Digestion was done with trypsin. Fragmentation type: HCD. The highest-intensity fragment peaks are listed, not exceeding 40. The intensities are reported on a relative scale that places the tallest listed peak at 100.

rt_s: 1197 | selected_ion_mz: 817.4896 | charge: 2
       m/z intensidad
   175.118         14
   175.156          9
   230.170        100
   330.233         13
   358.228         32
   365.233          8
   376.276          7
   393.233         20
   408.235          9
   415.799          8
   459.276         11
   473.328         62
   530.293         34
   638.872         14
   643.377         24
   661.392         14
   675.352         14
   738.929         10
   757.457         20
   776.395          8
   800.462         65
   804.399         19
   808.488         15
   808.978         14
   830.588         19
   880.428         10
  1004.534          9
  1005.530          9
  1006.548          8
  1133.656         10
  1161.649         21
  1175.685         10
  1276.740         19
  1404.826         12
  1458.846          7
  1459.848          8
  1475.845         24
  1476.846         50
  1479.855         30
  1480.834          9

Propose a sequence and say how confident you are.
[TMT6plex]-QTSEEK[TMT6plex]PK[TMT6plex]
Estimated confidence: 99%

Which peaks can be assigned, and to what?
| m/z | ion |
|---|---|
| 230.170 | intact tag |
| 330.233 | a1 |
| 358.228 | b1 |
| 376.276 | y1 |
| 459.276 | b2 |
| 473.328 | y2 |
| 638.872 | y7++ |
| 675.352 | b4 |
| 776.395 | a5 |
| 804.399 | b5 |
| 808.488 | precursor-H2O++ |
| 808.978 | precursor-NH3++ |
| 830.588 | y3 |
| 1133.656 | a6 |
| 1161.649 | b6 |
| 1276.740 | y7 |

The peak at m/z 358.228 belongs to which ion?
The signal at m/z 358.228 is annotated b1: the first residue (Q), charge 1+.